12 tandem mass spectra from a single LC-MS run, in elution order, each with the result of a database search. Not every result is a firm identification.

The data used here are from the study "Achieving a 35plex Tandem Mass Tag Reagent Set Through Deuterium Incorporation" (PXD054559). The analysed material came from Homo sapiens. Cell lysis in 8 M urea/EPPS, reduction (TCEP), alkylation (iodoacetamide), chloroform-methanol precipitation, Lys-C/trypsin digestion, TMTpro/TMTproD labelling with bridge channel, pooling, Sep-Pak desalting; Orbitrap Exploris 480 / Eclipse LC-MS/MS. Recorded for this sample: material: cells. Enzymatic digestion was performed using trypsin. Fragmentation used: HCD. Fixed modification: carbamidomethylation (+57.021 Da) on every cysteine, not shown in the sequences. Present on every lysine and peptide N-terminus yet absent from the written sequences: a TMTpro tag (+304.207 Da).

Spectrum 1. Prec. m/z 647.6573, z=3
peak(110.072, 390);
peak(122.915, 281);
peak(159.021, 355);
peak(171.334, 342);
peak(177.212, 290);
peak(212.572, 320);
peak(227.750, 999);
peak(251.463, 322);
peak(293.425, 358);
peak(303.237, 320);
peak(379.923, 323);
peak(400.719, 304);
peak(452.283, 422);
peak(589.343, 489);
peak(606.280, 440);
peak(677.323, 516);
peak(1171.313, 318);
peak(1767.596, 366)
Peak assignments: y(6) at 606.280, y(7) at 677.323, b(1) at 452.283, b(2) at 589.343, b(4)(2+) at 400.719, H immonium at 110.072
Candidate: FHPNSNYVATGSADR selected as M+1 (90%)
Mods: only the fixed ones
Chemical formula: C78[13C]7H127N23[15N]2O27
Matched intensity: 36%
Order not fixed by the main ion series: P3-N4, S5-V8, T10-R15

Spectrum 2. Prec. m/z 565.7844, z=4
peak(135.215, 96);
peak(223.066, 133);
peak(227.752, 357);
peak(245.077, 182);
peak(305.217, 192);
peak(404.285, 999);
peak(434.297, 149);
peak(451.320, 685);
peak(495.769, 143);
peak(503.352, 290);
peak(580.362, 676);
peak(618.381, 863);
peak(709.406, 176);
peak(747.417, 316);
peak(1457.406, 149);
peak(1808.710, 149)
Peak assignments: y(1) at 451.320, y(2) at 580.362, y(3) at 709.406, b(1) at 404.285, b(2) at 503.352, b(3) at 618.381, b(4) at 747.417, y(1)-NH3 at 434.297, internal DE at 245.077, cleaved tag at 305.217
Candidate: VVDESDETENQEEK selected as M+1 (98%)
Mods: only the fixed ones
Chemical formula: C81[13C]14H153N19[15N]4O39
Matched intensity: 81%
Order not fixed by the main ion series: S5-Q11

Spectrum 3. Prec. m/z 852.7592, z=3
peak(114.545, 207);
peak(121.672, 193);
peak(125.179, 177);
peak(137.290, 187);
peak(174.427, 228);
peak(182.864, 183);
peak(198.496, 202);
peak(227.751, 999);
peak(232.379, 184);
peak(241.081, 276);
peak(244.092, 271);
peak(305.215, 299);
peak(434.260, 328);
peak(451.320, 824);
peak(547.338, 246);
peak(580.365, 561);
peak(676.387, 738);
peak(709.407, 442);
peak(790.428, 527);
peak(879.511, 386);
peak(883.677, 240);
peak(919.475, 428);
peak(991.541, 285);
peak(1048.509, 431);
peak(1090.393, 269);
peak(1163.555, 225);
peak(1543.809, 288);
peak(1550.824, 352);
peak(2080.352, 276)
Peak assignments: y(1) at 451.320, y(2) at 580.365, y(3) at 709.407, y(5) at 879.511, b(1) at 434.260, b(2) at 547.338, b(3) at 676.387, b(4) at 790.428, b(5) at 919.475, b(6) at 1048.509, internal EN at 244.092, cleaved tag at 305.215
Candidate: ELENEENQEEQGLEEK selected as M+1 (95%)
Mods: only the fixed ones
Chemical formula: C94[13C]14H173N23[15N]4O43
Matched intensity: 53%
Order not fixed by the main ion series: N7-Q11, G12-L13

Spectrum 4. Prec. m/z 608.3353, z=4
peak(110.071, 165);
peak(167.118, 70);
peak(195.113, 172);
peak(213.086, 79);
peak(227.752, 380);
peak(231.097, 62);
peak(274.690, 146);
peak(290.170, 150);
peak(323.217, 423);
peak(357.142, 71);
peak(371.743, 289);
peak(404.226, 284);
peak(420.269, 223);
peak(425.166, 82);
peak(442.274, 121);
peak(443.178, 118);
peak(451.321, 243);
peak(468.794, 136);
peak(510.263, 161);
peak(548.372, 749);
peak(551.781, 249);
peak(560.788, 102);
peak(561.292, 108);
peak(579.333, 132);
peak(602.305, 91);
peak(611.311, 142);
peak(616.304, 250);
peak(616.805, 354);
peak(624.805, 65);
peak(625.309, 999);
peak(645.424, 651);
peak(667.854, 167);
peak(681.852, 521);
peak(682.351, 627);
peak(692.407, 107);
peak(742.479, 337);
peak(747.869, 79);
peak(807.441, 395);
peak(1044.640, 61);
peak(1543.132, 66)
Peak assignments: y(1) at 451.321, y(2) at 548.372, y(2)(2+) at 274.690, y(3) at 645.424, y(3)(2+) at 323.217, y(4) at 742.479, y(4)(2+) at 371.743, y(5)(2+) at 420.269, y(6)(2+) at 468.794, b(1) at 442.274, b(2) at 579.333, b(2)(2+) at 290.170, b(4) at 807.441, b(4)(2+) at 404.226, b(6)(2+) at 510.263, b(7)(2+) at 560.788, b(8)(2+) at 625.309, b(9)(2+) at 681.852, b(7)-H2O(2+) at 551.781, b(8)-H2O(2+) at 616.304, internal PP-CO at 167.118, internal PP at 195.113, internal DP at 213.086, internal TE at 231.097, internal PDTE at 443.178, H immonium at 110.071, b(7)(2+) iso1 at 561.292, b(8)-H2O(2+) iso1 at 616.805, b(9)(2+) iso1 at 682.351
Candidate: HHLDPDTELMPPPPPK selected as M+1 (99%)
Mods: only the fixed ones
Chemical formula: C98[13C]14H175N23[15N]4O30S
Matched intensity: 86%
Order not fixed by the main ion series: L3-D4, P5-D6

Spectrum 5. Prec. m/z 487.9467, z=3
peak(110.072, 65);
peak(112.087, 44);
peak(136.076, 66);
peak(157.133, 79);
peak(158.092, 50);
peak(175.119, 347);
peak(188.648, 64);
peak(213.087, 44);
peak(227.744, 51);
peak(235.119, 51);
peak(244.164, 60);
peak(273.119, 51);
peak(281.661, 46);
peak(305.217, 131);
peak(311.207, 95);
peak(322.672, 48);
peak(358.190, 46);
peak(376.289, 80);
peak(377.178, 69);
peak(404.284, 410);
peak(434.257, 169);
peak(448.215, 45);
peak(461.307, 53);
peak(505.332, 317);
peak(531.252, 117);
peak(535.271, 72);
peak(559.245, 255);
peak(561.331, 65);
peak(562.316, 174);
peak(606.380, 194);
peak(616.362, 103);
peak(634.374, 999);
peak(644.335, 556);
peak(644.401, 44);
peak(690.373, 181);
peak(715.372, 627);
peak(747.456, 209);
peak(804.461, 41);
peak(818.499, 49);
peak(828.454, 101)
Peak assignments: y(1) at 175.119, y(3) at 377.178, y(4) at 448.215, y(5) at 531.252, y(6) at 644.335, y(6)(2+) at 322.672, y(7) at 715.372, y(7)(2+) at 358.190, y(8) at 828.454, b(1) at 404.284, b(2) at 505.332, b(3) at 634.374, b(4) at 747.456, b(5) at 818.499, y(1)-NH3 at 158.092, y(2)-NH3 at 273.119, b(3)-H2O at 616.362, a(1) at 376.289, a(3) at 606.380, R-NH3 immonium at 112.087, cleaved tag at 305.217
Candidate: VTELALT[-18.0106]ASDR (90%)
Mods: dehydration on T7
Chemical formula: C57[13C]7H109N15[15N]2O21
Matched intensity: 73%
Order not fixed by the main ion series: S9-D10

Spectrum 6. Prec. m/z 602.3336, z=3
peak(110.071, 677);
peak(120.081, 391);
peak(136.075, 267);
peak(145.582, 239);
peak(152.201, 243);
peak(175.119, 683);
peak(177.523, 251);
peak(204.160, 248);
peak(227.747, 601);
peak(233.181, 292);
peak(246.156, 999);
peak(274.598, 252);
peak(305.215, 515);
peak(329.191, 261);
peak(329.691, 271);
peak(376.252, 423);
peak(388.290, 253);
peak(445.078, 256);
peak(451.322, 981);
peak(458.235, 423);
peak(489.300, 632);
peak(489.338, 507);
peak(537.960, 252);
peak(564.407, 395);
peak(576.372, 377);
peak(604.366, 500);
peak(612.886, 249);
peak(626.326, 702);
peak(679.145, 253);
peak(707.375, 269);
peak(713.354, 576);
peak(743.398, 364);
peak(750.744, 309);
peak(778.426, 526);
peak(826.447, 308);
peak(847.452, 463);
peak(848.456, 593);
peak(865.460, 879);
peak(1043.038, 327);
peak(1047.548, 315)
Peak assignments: y(1) at 175.119, y(2) at 246.156, y(4) at 458.235, y(6) at 626.326, y(7) at 713.354, y(8) at 826.447, b(1) at 376.252, b(2) at 489.338, b(3) at 576.372, b(5) at 778.426, b(6) at 865.460, b(6)-H2O at 847.452, cleaved tag at 305.215, b(6)-H2O iso1 at 848.456
Candidate: ALSSDSILSPAPDAR selected as M+1 (99%)
Mods: only the fixed ones
Chemical formula: C71[13C]7H131N19[15N]2O27
Matched intensity: 46%
Order not fixed by the main ion series: S4-D5, P10-A11, P12-D13

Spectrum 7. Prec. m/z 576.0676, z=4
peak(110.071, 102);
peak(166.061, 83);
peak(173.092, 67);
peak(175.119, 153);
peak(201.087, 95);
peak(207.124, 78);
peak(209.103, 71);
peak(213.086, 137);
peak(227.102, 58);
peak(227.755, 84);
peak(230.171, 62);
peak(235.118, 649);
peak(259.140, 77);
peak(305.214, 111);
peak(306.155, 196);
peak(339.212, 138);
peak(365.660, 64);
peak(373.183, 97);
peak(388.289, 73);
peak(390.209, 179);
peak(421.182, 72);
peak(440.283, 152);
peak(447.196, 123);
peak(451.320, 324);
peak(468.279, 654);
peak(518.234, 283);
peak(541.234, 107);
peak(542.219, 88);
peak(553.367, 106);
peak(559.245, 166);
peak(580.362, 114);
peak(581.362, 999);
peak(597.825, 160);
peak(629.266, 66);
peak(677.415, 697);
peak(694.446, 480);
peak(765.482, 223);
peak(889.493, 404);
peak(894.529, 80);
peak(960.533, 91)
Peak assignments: y(1) at 451.320, y(2) at 580.362, y(3) at 677.415, y(3)(2+) at 339.212, y(5) at 889.493, y(6) at 960.533, y(8)(2+) at 597.825, b(1) at 468.279, b(2) at 581.362, b(3) at 694.446, b(4) at 765.482, b(5) at 894.529, a(1) at 440.283, a(2) at 553.367, internal AE-CO at 173.092, internal AE at 201.087, internal PH-CO at 207.124, internal HA at 209.103, internal PD at 213.086, internal EP at 227.102, internal PH at 235.118, internal PHA at 306.155, internal DPHA at 421.182, internal PDPH at 447.196, internal PDPHA at 518.234, H immonium at 110.071, cleaved tag at 305.214
Candidate: YILAEPDPHAPDPEK selected as M+1 (99%)
Mods: only the fixed ones
Chemical formula: C93[13C]14H164N20[15N]4O31
Matched intensity: 84%
Order not fixed by the main ion series: P6-D7, P8-H9, P11-D12

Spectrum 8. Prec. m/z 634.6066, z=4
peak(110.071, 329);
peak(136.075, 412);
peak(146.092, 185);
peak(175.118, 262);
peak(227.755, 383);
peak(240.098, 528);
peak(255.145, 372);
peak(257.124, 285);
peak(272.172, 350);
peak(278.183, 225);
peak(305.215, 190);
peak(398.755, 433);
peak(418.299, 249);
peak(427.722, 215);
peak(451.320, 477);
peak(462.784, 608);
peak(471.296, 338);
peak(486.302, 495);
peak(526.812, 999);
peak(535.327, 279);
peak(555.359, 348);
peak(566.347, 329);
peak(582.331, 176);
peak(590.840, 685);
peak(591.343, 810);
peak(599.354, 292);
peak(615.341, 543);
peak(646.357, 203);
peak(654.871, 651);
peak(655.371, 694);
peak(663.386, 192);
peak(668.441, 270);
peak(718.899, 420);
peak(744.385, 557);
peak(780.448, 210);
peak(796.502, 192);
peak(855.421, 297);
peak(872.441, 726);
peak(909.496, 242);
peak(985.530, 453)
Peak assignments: y(1) at 175.118, y(2) at 272.172, y(4) at 486.302, y(5) at 615.341, y(6) at 744.385, y(7) at 872.441, y(8) at 985.530, b(1) at 418.299, b(2) at 555.359, b(2)(2+) at 278.183, b(3) at 668.441, b(4) at 796.502, b(4)(2+) at 398.755, b(5)(2+) at 462.784, b(6)(2+) at 526.812, b(7)(2+) at 590.840, b(8)(2+) at 654.871, b(9)(2+) at 718.899, y(2)-NH3 at 255.145, y(7)-NH3 at 855.421, y(7)-H2O(2+) at 427.722, b(7)-NH3(2+) at 582.331, b(8)-NH3(2+) at 646.357, internal QQ at 257.124, H immonium at 110.071, cleaved tag at 305.215, b(7)(2+) iso1 at 591.343, b(8)(2+) iso1 at 655.371
Candidate: IHLQQQQQQLLQEETLPR selected as M+1 (99%)
Mods: only the fixed ones
Chemical formula: C104[13C]7H185N31[15N]2O34
Matched intensity: 76%
Order not fixed by the main ion series: T15-L16

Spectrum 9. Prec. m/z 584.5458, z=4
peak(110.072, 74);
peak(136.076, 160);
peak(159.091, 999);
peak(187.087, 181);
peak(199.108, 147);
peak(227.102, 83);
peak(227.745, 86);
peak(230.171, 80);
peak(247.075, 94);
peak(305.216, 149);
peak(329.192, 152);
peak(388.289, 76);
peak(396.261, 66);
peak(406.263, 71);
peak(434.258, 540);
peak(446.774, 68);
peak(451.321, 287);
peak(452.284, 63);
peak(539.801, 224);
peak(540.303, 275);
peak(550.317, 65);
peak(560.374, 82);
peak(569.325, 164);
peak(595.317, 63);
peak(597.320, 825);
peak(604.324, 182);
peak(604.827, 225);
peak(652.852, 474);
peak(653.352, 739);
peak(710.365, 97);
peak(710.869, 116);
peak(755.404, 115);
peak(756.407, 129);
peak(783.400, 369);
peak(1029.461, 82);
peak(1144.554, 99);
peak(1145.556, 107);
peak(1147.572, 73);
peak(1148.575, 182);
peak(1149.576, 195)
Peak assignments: y(3) at 329.192, y(5)(2+) at 446.774, y(7)(2+) at 539.801, y(8)(2+) at 604.324, y(9)(2+) at 652.852, y(10)(2+) at 710.365, b(1) at 434.258, b(2) at 597.320, b(3) at 783.400, b(5) at 1029.461, y(8)-H2O(2+) at 595.317, a(1) at 406.263, a(2) at 569.325, a(3) at 755.404, internal PE-CO at 199.108, internal PE at 227.102, internal MD at 247.075, Y immonium at 136.076, W immonium at 159.091, cleaved tag at 305.216, y(7)(2+) iso1 at 540.303, y(8)(2+) iso1 at 604.827, y(9)(2+) iso1 at 653.352, y(10)(2+) iso1 at 710.869, a(3) iso1 at 756.407
Candidate: EYWMDPEGEMKPGR selected as M+2 (99%)
Mods: only the fixed ones
Chemical formula: C91[13C]14H159N21[15N]4O30S2
Matched intensity: 79%
Order not fixed by the main ion series: G8-E9, M10-K11, P12-R14

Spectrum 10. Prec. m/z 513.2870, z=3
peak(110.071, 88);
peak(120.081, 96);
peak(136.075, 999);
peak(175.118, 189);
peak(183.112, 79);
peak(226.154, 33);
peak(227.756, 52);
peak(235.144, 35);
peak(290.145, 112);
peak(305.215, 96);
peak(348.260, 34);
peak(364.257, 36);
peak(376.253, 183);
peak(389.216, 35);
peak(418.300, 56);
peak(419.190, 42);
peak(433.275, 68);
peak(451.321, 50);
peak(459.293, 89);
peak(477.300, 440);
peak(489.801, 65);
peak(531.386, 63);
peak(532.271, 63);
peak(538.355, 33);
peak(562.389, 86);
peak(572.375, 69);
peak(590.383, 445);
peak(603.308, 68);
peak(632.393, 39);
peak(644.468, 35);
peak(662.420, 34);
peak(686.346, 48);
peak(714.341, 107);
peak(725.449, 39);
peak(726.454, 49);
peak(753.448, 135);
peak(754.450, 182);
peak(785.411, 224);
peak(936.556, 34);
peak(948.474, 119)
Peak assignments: y(1) at 175.118, y(2) at 290.145, y(3) at 419.190, y(4) at 532.271, y(5) at 603.308, y(6) at 686.346, y(7) at 785.411, y(8) at 948.474, b(1) at 376.253, b(2) at 477.300, b(3) at 590.383, b(4) at 753.448, b(2)-H2O at 459.293, b(3)-H2O at 572.375, a(1) at 348.260, a(3) at 562.389, a(4) at 725.449, internal VT[-18.0106] at 183.112, Y immonium at 136.075, cleaved tag at 305.215
Candidate: ATLYVT[-18.0106]AIEDR (90%)
Mods: dehydration on T6
Chemical formula: C63[13C]7H113N15[15N]2O21
Matched intensity: 75%
Order not fixed by the main ion series: none

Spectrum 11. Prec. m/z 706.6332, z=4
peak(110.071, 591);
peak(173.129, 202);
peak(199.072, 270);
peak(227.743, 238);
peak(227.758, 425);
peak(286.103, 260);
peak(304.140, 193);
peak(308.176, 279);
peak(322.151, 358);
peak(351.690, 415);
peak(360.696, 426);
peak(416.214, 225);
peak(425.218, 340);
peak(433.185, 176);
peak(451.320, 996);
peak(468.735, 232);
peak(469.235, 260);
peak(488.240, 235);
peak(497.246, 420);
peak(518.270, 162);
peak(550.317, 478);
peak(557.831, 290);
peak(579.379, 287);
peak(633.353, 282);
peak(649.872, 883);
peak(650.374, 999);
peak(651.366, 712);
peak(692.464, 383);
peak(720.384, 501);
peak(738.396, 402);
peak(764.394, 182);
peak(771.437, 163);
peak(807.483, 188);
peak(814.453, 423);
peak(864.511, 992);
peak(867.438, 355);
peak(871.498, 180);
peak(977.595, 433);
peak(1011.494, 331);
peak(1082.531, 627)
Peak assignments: y(1) at 451.320, y(2) at 579.379, y(3) at 692.464, y(4) at 807.483, y(5) at 864.511, y(6) at 977.595, y(7)(2+) at 557.831, y(9)(2+) at 649.872, y(12)(2+) at 814.453, b(3) at 550.317, b(4) at 651.366, b(5) at 738.396, b(6) at 867.438, b(8) at 1011.494, b(9) at 1082.531, b(4)-H2O at 633.353, b(5)-H2O at 720.384, internal PSH-H2O at 304.140, internal PSH at 322.151, H immonium at 110.071, y(9)(2+) iso1 at 650.374
Candidate: SGTTSESGALSLEPSHIGDLQK selected as M+1 (99%)
Mods: only the fixed ones
Chemical formula: C108[13C]14H202N28[15N]4O43
Matched intensity: 68%
Order not fixed by the main ion series: S1-T3, S7-G8, S11-E13, P14-S15

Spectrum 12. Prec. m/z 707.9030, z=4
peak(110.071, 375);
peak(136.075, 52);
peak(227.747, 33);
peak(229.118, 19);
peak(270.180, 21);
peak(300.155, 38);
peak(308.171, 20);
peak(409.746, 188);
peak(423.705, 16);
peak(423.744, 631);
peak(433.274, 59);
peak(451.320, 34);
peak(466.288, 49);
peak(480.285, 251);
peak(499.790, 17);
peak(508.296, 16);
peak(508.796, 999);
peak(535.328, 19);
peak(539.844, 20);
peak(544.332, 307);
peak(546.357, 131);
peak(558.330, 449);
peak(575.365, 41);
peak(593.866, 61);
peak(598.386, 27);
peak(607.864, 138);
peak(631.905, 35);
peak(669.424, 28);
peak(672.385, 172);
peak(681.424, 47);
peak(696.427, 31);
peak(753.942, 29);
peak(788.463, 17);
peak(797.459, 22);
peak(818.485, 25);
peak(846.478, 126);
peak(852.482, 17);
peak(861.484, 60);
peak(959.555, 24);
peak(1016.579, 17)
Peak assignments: y(1) at 451.320, y(2) at 598.386, y(3) at 669.424, b(1) at 433.274, b(2) at 546.357, b(6) at 1016.579, b(6)(2+) at 508.796, b(6)-H2O(2+) at 499.790, internal VVA at 270.180
Candidate: QIENARM[+15.9949]FGIPVVVAVN[+0.9840]AFK (50%)